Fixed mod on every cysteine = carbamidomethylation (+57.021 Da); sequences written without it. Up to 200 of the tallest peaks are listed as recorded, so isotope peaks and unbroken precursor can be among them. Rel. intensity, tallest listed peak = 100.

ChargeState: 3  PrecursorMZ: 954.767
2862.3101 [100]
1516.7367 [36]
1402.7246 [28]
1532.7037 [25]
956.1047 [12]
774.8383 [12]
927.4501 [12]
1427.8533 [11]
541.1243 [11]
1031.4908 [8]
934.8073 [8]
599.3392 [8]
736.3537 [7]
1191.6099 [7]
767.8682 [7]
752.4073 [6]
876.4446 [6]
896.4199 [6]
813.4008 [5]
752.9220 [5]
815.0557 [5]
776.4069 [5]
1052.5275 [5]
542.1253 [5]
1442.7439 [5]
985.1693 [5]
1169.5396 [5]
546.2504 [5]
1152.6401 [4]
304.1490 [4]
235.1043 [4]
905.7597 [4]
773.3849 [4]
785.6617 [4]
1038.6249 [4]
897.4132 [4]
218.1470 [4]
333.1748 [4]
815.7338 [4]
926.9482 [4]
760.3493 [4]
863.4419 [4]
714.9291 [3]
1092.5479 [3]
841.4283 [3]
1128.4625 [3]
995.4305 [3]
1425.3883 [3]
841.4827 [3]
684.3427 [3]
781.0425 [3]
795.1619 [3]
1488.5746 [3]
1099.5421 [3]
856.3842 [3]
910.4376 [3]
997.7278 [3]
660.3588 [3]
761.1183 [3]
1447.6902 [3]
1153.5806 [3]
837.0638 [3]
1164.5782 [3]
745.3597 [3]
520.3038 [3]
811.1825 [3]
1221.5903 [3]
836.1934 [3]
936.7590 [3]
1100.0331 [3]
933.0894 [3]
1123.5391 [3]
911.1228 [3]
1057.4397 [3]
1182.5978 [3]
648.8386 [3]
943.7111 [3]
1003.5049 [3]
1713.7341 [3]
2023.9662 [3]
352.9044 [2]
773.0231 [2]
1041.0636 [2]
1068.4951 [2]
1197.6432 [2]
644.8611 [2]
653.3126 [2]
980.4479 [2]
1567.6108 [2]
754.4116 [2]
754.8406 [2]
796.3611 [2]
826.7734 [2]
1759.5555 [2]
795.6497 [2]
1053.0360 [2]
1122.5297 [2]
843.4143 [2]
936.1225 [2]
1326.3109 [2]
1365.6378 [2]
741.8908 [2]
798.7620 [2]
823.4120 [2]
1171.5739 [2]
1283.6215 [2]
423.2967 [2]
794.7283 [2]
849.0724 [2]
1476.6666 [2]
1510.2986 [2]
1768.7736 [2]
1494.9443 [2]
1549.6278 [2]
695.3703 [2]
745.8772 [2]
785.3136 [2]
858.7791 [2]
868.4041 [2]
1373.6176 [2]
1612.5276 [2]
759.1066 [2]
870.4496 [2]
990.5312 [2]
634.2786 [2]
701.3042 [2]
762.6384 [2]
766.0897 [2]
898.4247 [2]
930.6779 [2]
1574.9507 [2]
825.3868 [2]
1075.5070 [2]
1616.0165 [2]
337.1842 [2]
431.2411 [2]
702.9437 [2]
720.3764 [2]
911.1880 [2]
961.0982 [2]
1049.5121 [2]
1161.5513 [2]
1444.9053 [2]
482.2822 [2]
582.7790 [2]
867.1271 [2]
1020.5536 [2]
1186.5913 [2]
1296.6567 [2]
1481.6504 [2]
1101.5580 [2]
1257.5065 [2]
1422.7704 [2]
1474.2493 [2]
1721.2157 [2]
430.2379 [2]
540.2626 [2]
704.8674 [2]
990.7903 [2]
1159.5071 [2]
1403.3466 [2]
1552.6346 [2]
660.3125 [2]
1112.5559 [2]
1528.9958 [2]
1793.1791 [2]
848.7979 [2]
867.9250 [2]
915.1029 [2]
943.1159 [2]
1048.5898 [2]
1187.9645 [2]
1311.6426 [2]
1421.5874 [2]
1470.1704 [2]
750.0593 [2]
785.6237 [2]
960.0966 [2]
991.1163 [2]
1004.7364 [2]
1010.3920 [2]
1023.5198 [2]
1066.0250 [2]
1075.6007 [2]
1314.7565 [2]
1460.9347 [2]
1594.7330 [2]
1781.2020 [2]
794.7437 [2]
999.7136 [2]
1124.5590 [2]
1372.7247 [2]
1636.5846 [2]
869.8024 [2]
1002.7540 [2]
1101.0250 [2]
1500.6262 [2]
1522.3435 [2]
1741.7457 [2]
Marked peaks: 1057.4397 y8; 1128.4625 y9 +A; 1257.5065 y10 +E; 1567.6108 y12 +FY; 1182.5978 b11; 1442.7439 b13 +IF; 867.9250 b15^2 +YE; 1549.6278 y12-H2O; 785.3136 b7-NH3; 995.4305 b9-NH3; 1164.5782 b11-H2O; 2862.3101 prec
ID: ADEWGDKIPIGIFYEANDMTYEER
How sure: 60%
Could also be: anything else (confidence 40%)

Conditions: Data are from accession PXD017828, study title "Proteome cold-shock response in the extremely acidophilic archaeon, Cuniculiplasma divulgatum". Sample: Cuniculiplasma divulgatum. Experimental condition: strain: S5 (JCM 30642T); material: cells; medium: modified DSMZ medium 88. The protease here was trypsin.